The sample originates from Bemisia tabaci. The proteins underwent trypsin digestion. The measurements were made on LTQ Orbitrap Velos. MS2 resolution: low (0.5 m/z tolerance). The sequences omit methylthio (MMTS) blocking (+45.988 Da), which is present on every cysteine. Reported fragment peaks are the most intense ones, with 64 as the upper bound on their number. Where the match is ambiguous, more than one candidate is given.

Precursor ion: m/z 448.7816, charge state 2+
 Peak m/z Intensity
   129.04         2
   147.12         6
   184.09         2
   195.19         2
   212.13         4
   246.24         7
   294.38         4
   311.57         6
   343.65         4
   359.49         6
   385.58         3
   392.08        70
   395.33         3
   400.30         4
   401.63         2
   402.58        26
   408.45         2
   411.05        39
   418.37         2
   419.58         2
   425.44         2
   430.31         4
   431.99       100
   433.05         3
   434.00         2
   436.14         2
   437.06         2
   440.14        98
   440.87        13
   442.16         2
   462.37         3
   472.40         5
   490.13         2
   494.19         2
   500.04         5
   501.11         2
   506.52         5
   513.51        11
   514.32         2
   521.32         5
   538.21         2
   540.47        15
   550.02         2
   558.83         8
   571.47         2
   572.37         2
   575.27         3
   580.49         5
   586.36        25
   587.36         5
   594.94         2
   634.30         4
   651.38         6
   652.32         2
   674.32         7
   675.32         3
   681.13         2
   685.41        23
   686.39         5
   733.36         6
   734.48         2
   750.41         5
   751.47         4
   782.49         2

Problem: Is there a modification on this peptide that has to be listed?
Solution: Nope.

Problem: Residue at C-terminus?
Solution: The residue is lysine (K).

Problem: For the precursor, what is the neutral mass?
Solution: By the relation M = (m/z − 1.00728) × 2, M is 895.549 Da.

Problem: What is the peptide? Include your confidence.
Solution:
1. NPVNILVK	confident

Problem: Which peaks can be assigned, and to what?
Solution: y1 147.12; a2 184.09; b2-NH3 195.19; b2 212.13; y2 246.24; y7++ 392.08; precursor-H2O++ 440.14; y4 472.40; b5-NH3 521.32; y5 586.36; y5 isotope 587.36; b6-NH3 634.30; b6 651.38; b6 isotope 652.32; y6 685.41; y6 isotope 686.39; b7-NH3 733.36; b7-NH3 isotope 734.48; b7 750.41; y7 782.49

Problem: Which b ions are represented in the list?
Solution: b2, b6 and b7.

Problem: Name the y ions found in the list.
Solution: y1, y2, y4, y5, y6 and y7.

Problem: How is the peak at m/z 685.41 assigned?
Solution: m/z: 685.41 | Ion: y6 | Description: the last 6 residues (VNILVK), charge 1+